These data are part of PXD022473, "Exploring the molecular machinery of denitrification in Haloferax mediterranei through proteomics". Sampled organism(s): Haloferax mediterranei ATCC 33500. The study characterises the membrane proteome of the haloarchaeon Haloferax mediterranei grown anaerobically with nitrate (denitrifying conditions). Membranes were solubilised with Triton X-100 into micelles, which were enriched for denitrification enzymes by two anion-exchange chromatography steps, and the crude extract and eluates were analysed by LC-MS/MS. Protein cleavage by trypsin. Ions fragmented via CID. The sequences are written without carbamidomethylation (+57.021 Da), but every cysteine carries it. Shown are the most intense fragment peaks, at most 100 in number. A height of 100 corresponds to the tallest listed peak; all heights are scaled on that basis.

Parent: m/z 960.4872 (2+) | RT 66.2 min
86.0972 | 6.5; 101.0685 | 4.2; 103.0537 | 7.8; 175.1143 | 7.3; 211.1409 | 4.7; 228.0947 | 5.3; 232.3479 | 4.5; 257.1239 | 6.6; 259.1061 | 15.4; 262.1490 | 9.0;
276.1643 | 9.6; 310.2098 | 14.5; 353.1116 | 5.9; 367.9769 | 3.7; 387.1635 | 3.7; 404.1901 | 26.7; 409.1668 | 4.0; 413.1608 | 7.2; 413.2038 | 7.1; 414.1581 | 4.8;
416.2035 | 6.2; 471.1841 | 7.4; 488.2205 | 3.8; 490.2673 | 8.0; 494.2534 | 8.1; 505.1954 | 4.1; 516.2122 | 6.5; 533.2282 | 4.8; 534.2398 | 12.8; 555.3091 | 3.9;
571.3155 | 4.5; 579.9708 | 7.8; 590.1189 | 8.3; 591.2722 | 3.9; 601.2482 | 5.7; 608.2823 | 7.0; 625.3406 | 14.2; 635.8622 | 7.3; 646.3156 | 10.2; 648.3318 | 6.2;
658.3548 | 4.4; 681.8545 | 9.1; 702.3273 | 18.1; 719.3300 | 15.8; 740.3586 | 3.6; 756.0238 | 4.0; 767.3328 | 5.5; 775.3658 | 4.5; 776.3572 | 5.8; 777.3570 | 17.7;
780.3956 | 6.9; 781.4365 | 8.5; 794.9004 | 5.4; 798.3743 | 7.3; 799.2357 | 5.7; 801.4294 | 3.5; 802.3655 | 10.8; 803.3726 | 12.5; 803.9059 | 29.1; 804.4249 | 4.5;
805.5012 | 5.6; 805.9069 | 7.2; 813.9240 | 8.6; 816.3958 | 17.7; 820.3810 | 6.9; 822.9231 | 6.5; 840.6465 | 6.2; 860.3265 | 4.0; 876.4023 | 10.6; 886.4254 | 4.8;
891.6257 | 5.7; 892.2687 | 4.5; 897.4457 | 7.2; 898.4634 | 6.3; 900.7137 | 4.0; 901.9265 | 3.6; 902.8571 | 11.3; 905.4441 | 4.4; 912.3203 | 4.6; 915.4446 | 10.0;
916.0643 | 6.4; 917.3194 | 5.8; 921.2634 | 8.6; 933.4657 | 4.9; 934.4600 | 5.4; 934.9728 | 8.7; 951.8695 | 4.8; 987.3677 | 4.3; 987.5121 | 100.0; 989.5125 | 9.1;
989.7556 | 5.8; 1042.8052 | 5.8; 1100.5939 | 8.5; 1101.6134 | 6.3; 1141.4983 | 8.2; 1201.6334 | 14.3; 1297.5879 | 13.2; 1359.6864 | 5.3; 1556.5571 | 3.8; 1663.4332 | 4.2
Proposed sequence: FQQESVTIPIEGSEVTR [near certain, 99%]
PTMs: none | Elemental formula: C83H134N22O30 | Theoretical neutral mass: 1918.9636 Da | Bond coverage: 8 of 16 | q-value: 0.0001 | Protein: Uncharacterized protein (HFX_1678, I3R574) | Location: 106-122 | Measured neutral mass: 1918.960 Da | Stretches of unproven order: F1-Q2, S5-V6, P9-E11, G12-V15, T16-R17
Assigned peaks:
86.0972	immonium L/I
259.1061	b2-17
276.1643	y2
387.1635	b3-17
404.1901	b3
494.2534	y9^2+
516.2122	b4-17
533.2282	b4
648.3318	y6
719.3300	b6
802.3655	b7-18
813.9240	y15-18^2+
820.3810	b7
822.9231	y15^2+
915.4446	b8-18
933.4657	b8
987.5121	y9
1100.5939	y10
1201.6334	y11